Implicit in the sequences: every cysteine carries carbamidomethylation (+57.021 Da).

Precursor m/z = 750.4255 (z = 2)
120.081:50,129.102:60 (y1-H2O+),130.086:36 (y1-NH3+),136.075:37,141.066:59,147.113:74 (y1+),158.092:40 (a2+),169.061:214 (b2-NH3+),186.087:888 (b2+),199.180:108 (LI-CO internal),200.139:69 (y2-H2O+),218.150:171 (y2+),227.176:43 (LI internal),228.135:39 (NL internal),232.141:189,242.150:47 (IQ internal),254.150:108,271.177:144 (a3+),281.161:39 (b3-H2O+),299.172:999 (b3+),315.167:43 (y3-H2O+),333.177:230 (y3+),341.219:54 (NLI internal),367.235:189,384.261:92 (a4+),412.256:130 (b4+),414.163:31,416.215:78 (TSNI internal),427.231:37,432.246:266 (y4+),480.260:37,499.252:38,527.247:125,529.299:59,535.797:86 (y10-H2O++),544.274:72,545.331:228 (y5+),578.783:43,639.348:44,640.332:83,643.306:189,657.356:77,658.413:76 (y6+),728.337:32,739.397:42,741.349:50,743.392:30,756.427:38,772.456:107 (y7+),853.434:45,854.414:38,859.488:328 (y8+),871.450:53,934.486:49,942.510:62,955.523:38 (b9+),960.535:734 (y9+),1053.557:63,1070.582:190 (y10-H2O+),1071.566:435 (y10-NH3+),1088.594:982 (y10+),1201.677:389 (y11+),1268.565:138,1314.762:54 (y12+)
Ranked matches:
1) ANLIQTSNIIVDAK (prob. 99%)
Calculated mass: 1498.8355 Da | Error: +0.6 ppm | Measured neutral mass: 1498.836 Da | Order not shown by the fragments: A1-N2

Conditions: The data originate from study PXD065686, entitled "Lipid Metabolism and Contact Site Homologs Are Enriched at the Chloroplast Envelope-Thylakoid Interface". Sample origin: Lathyrus oleraceus. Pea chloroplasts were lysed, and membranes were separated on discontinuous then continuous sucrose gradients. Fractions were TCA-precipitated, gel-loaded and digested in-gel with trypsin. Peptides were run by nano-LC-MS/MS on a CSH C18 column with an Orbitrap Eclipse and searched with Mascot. Experimental condition: material: chloroplast membrane fraction; extract: sucrose gradient membrane fraction, in-gel tryptic digest. The proteins had been digested by trypsin. MS used: Orbitrap Eclipse.